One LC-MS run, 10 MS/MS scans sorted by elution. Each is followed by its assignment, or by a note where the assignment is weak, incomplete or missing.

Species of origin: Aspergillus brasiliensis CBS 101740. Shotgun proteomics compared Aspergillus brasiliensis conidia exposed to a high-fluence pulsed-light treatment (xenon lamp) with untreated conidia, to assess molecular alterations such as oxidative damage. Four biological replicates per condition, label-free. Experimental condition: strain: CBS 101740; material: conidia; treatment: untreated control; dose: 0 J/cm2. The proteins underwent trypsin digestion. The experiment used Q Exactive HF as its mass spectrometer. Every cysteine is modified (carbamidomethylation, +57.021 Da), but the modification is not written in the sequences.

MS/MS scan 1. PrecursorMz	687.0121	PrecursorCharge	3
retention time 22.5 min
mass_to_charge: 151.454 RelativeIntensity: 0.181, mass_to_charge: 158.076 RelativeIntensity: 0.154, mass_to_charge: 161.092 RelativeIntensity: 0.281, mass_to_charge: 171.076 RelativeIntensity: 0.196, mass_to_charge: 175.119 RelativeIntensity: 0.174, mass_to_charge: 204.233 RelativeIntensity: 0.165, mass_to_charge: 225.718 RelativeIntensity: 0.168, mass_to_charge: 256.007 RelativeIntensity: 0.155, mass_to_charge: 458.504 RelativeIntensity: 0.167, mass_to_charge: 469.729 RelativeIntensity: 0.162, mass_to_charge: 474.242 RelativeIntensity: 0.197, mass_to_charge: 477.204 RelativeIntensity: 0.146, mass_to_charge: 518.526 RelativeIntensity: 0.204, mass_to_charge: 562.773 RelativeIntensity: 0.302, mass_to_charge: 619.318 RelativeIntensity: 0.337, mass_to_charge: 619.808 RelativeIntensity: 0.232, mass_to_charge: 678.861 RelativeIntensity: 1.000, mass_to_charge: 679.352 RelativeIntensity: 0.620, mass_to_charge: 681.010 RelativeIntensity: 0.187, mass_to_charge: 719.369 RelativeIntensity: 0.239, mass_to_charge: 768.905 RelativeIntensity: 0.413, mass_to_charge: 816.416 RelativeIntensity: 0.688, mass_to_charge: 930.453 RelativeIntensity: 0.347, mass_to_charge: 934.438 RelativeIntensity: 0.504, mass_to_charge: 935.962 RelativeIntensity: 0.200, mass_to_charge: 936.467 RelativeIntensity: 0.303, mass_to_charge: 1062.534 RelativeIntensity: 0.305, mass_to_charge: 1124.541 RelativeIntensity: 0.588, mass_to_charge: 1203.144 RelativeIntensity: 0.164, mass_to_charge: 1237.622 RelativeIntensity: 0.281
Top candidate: TSGNYVTVIGHNPEEGKTR [good, 90%]
Monoisotopic mass: 2058.0130 Da; Matched intensity: 56%
Annotated peaks: 161.09 a2 | 171.08 b2-H2O | 175.12 y1 | 562.77 y10²⁺ | 619.32 y11²⁺ | 681.01 parent-H2O³⁺ | 719.37 y6 | 768.91 y14²⁺ | 816.42 y7 | 930.45 y8 | 934.44 b18-NH3²⁺ | 935.96 y17²⁺ | 936.47 y17²⁺ iso1 | 1124.54 y10 | 1237.62 y11

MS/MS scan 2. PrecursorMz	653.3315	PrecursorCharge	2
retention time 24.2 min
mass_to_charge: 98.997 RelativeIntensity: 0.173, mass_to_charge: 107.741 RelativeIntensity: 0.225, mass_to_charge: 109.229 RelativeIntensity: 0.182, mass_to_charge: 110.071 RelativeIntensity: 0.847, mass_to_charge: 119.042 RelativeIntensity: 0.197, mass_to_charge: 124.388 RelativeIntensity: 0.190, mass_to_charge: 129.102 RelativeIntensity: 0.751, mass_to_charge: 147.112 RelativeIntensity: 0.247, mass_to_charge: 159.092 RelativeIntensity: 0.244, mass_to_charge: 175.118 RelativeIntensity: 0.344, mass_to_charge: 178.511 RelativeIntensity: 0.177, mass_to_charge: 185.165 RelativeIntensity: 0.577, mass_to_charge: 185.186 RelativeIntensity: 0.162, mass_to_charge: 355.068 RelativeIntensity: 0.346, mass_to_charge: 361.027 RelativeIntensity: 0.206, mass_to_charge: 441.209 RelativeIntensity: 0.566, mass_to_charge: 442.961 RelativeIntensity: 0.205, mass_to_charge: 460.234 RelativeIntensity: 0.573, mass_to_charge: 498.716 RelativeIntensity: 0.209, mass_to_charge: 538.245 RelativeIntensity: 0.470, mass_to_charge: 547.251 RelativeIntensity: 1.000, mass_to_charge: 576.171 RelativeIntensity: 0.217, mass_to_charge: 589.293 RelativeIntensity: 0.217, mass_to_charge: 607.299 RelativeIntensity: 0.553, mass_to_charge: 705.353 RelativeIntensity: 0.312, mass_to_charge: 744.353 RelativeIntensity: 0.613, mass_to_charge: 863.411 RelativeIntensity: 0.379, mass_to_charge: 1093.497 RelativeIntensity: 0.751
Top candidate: VIPDHHFPGMR [firm, 99%]
Monoisotopic mass: 1304.6448 Da; Matched intensity: 59%
Annotated peaks: 110.07 immonium H | 175.12 y1 | 185.17 a2 | 441.21 y7²⁺ | 460.23 y4 | 498.72 y8²⁺ | 538.25 y9-H2O²⁺ | 547.25 y9²⁺ | 607.30 y5 | 744.35 y6 | 1093.50 y9

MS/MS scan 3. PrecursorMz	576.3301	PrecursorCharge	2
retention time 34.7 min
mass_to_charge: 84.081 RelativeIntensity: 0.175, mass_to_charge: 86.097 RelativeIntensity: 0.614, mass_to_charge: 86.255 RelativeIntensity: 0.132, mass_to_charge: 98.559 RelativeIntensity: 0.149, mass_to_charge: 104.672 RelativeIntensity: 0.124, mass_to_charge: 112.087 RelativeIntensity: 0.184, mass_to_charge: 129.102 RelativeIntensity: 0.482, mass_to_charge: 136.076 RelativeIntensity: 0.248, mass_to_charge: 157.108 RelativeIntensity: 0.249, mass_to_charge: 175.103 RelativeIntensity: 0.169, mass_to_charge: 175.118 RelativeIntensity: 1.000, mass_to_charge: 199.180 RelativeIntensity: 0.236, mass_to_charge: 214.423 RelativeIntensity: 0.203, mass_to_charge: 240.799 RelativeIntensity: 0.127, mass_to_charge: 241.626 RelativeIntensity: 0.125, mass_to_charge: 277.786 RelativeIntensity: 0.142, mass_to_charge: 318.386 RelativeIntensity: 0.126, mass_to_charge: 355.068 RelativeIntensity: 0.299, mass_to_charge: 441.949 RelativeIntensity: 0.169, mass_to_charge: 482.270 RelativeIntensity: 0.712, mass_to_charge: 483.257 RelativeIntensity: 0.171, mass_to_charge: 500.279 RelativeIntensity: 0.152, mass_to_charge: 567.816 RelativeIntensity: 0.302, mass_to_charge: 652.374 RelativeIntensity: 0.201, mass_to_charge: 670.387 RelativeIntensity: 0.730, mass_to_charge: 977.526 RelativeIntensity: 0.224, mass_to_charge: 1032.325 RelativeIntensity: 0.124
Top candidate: RLPDGIPLDR [good, 90%]
Monoisotopic mass: 1150.6459 Da; Matched intensity: 60%
Annotated peaks: 86.10 immonium L/I | 112.09 immonium R-NH3 | 157.11 y1-H2O | 175.12 y1 | 482.27 b4 | 483.26 y4-NH3 | 500.28 y4 | 567.82 parent-NH3²⁺ | 652.37 b6 | 670.39 y6 | 977.53 b9

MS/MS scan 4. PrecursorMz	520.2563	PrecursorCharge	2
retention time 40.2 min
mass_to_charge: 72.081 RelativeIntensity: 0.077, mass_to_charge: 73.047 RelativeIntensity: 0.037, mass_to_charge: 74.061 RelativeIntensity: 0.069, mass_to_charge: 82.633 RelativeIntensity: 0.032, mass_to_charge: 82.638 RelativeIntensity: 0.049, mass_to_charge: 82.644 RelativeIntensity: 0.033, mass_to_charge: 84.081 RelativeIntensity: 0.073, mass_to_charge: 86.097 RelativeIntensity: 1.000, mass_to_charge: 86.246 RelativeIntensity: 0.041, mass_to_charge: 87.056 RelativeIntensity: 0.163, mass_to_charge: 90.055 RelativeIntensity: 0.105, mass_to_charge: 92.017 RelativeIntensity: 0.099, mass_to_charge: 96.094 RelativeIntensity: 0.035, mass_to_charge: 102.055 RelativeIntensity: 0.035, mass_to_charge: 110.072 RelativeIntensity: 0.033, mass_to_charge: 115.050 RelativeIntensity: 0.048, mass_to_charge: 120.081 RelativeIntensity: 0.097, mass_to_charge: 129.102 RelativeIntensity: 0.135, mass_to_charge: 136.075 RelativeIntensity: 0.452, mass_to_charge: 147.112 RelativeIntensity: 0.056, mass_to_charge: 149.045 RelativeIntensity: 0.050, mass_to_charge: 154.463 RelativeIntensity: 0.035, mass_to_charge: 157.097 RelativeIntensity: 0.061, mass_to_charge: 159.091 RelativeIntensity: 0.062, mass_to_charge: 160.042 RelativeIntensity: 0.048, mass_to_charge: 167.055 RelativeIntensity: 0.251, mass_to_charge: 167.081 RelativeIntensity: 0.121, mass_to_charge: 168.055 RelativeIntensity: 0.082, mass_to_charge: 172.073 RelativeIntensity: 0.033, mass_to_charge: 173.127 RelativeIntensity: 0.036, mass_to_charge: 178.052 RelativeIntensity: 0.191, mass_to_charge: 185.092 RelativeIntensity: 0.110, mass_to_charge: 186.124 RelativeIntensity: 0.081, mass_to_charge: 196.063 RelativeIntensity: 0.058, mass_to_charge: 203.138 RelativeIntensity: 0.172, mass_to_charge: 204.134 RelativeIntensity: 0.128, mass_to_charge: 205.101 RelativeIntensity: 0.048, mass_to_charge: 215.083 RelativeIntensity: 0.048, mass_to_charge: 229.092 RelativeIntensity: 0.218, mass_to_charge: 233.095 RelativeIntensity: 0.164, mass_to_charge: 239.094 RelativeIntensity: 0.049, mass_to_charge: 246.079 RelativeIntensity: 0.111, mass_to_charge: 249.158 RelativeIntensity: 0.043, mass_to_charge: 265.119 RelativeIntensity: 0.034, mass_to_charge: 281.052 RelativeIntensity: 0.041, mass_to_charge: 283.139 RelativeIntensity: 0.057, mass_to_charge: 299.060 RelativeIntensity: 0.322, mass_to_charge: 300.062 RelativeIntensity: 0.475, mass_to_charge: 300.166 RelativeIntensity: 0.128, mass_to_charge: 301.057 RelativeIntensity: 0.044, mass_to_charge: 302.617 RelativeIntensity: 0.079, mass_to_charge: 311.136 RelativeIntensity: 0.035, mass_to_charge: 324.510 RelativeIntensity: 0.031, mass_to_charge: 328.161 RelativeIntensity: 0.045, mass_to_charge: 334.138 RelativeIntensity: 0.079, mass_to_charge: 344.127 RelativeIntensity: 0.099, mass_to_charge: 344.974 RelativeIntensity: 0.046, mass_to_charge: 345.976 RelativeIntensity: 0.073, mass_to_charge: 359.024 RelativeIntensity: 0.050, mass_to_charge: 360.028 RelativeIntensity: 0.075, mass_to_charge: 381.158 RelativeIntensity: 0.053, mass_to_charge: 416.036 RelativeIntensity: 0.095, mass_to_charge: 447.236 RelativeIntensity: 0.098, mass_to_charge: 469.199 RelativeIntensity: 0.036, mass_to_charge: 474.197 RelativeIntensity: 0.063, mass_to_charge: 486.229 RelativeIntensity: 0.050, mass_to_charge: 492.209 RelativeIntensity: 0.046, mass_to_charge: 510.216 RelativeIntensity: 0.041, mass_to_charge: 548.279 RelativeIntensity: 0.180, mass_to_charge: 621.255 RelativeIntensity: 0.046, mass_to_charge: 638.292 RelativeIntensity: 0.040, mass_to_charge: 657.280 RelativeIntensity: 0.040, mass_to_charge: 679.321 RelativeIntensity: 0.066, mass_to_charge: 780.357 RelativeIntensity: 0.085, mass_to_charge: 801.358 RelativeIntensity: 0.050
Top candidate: GGNVSASTYIA [firm, 99%]
Monoisotopic mass: 1038.4982 Da; Matched intensity: 35%
Annotated peaks: 72.08 immonium V | 74.06 immonium T | 86.10 immonium L/I | 87.06 a2 | 90.06 y1 | 115.05 b2 | 136.08 immonium Y | 203.14 y2 | 229.09 b3 | 300.17 a4 | 311.14 b4-NH3 | 328.16 b4 | 469.20 b6-NH3 | 486.23 b6 | 657.28 b8-NH3

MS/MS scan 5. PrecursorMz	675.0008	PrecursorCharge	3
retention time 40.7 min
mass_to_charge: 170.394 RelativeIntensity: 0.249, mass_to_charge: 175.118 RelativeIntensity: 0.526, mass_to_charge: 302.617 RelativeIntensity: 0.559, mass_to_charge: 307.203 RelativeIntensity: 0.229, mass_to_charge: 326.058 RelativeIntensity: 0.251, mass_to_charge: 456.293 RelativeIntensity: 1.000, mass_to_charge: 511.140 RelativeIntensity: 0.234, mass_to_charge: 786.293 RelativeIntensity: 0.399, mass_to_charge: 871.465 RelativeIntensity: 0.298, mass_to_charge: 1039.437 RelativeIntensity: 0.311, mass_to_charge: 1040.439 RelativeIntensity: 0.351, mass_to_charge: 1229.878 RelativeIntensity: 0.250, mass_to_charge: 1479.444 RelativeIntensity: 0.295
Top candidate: CHLNTCPVGIATQDPALR [good, 90%]
Monoisotopic mass: 2021.9775 Da; Matched intensity: 58%
Annotated peaks: 175.12 y1 | 456.29 y4 | 786.29 b6 | 871.47 y8 | 1039.44 b9 | 1040.44 b9 iso1

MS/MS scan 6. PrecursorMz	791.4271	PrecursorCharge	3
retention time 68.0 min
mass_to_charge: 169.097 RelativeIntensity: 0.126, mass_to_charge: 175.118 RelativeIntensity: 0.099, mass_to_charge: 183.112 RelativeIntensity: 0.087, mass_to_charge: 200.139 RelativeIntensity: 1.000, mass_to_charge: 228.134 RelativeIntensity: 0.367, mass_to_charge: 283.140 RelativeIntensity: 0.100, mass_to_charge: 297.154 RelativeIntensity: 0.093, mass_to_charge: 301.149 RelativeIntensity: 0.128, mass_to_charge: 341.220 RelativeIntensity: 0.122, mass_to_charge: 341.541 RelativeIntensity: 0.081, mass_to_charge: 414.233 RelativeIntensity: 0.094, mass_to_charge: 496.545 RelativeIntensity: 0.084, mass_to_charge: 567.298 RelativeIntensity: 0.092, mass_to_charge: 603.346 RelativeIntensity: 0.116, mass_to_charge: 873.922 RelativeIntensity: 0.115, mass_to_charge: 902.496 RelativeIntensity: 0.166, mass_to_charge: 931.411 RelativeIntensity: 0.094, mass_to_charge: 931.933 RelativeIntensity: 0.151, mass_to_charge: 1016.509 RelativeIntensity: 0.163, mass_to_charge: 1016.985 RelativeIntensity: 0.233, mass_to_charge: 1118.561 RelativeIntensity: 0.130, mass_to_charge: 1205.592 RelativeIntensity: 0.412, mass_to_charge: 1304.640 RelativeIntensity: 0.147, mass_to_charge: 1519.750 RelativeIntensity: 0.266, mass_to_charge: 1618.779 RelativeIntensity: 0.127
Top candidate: NILNSVLVNTVSSEAEVEQAKK [good, 90%]
Monoisotopic mass: 2371.2595 Da; Matched intensity: 63%
Annotated peaks: 200.14 a2 | 228.13 b2 | 283.14 int(NSV-H2O) | 301.15 int(NSV) | 341.22 b3 | 414.23 int(LNSV) | 603.35 y5 | 902.50 y8 | 1118.56 y10 | 1205.59 y11 | 1519.75 y14

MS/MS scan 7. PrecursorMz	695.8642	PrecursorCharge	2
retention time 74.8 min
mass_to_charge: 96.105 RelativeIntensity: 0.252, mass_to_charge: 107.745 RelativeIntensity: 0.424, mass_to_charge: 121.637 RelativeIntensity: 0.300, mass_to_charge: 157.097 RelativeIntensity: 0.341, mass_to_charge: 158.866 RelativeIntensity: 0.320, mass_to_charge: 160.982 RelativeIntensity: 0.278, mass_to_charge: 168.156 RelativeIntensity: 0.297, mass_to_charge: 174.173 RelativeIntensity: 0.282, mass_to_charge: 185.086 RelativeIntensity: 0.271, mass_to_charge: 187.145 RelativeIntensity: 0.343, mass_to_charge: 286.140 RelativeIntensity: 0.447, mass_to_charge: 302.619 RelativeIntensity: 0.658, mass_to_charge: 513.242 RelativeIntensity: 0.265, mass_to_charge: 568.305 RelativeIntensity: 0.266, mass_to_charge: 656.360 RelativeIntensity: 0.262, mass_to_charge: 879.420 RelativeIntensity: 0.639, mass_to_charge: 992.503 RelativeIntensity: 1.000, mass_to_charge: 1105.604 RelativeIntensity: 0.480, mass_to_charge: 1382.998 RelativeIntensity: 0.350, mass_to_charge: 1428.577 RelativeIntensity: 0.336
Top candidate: VGEILDEALFER [good, 90%]
Monoisotopic mass: 1389.7140 Da; Matched intensity: 31%
Annotated peaks: 157.10 b2 | 286.14 b3 | 879.42 y7 | 992.50 y8

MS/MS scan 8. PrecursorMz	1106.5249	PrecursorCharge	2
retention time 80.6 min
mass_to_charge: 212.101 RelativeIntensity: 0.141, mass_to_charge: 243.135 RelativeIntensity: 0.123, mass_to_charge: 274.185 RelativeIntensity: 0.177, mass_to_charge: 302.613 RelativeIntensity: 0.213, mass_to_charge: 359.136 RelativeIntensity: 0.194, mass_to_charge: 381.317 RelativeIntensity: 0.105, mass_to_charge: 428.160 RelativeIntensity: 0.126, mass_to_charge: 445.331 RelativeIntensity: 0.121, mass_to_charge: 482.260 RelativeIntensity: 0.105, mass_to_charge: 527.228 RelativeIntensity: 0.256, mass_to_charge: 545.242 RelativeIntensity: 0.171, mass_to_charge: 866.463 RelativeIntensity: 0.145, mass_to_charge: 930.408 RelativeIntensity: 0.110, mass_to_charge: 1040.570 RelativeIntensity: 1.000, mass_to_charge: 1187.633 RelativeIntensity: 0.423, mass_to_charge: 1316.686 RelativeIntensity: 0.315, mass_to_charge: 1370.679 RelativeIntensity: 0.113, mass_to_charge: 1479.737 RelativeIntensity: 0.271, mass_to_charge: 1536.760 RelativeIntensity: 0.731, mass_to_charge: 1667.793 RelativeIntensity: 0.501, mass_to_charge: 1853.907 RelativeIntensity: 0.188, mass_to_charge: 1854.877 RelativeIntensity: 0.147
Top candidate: NPM(+15.99)SVMGYEFPPLLQTTDR [good, 90%]
Monoisotopic mass: 2211.0340 Da; Matched intensity: 76%
Annotated peaks: 212.10 b2 | 359.14 b3 | 428.16 b4-H2O | 527.23 b5-H2O | 545.24 b5 | 1040.57 y9 | 1187.63 y10 | 1316.69 y11 | 1479.74 y12 | 1536.76 y13 | 1667.79 y14 | 1853.91 y16

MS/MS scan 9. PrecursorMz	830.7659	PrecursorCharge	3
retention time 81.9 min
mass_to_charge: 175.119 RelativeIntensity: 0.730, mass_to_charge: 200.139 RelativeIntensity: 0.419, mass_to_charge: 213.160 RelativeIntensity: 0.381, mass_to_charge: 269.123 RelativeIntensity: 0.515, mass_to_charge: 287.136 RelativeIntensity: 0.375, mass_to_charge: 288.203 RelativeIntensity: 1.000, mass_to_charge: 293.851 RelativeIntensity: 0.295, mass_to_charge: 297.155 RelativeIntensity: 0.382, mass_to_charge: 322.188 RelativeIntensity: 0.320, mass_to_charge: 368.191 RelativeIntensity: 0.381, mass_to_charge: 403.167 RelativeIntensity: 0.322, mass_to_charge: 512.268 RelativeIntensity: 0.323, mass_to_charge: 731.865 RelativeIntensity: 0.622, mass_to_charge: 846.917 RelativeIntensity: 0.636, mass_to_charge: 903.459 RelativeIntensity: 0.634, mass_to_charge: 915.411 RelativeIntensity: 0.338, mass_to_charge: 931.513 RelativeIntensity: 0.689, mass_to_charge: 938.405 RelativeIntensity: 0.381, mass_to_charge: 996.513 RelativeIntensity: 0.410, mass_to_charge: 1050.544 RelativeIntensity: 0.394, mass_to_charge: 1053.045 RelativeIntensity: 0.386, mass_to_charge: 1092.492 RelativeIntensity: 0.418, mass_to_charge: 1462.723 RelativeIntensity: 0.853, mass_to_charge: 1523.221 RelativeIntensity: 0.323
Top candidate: AGASVISVLTEPEWFKGSIDDLR [good, 90%]
Monoisotopic mass: 2489.2802 Da; Matched intensity: 63%
Annotated peaks: 175.12 y1 | 213.16 int(VI) | 269.12 b4-H2O | 287.14 b4 | 288.20 y2 | 368.19 b5-H2O | 731.87 y12²⁺ | 846.92 y14²⁺ | 903.46 y15²⁺ | 996.51 y17²⁺ | 1050.54 y9 | 1053.05 y18²⁺ | 1462.72 y12

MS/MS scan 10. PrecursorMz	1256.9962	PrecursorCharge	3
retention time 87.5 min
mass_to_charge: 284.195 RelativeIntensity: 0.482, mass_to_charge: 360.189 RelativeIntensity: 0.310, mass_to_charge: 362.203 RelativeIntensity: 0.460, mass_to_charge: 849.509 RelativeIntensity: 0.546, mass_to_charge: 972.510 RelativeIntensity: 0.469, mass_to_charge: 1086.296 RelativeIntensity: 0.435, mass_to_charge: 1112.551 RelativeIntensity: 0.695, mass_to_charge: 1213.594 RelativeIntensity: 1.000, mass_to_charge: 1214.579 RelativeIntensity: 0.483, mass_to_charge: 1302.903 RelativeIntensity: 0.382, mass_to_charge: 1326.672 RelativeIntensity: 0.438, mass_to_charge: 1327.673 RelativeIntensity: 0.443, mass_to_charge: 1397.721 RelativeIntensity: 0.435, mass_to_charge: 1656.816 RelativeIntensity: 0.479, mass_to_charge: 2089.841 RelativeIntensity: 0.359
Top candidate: VAIIANPAVPALYEDALVYETGTAITSSGALTAYSGAK [tentative, 60%]
Annotated peaks: 284.20 b3 | 362.20 y4 | 849.51 b9 | 1112.55 y12 | 1213.59 y13 | 1326.67 y14 | 1327.67 y14 iso1 | 1397.72 y15 | 1656.82 y18